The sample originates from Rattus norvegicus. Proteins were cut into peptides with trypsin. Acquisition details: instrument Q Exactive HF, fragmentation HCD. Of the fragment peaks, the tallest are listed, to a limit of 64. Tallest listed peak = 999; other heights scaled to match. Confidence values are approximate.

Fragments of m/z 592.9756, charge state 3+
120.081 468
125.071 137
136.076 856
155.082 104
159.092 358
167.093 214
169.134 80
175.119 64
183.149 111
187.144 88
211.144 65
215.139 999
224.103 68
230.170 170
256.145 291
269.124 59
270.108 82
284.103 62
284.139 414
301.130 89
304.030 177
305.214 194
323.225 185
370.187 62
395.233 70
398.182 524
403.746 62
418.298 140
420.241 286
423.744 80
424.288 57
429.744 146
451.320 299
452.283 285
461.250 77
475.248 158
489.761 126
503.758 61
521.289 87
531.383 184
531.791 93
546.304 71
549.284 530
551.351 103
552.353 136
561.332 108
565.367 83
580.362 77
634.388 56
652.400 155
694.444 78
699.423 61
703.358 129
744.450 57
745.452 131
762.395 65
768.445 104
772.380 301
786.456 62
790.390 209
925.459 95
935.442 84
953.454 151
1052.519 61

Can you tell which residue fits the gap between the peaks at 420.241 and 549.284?
The spacing comes out at 129.043. That corresponds to glutamate (E), residue mass 129.043.

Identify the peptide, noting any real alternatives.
{"[TMTpro]-DEPGSYVPWNIPV": "firm"}

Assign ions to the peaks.
215.14 -> y(2); 420.24 -> b(1); 549.28 -> b(2); 703.36 -> b(4); 790.39 -> b(5); 953.45 -> b(6); 1052.52 -> b(7); 772.38 -> b(5)-H2O; 935.44 -> b(6)-H2O; 521.29 -> a(2); 762.40 -> a(5); 925.46 -> a(6); 398.18 -> int. PWN; 136.08 -> imm Y; 159.09 -> imm W; 305.21 -> cleaved tag

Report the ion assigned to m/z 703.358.
m/z 703.358 is due to b(4), that is, the first 4 residues (DEPG), charge 1+.

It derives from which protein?
Aldehyde oxidase 1 (Aox1, Q9Z0U5), residues 1321 to 1333.

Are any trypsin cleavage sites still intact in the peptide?
None present.

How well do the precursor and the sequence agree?
The expected m/z is 592.9758, making the error -0.3 ppm.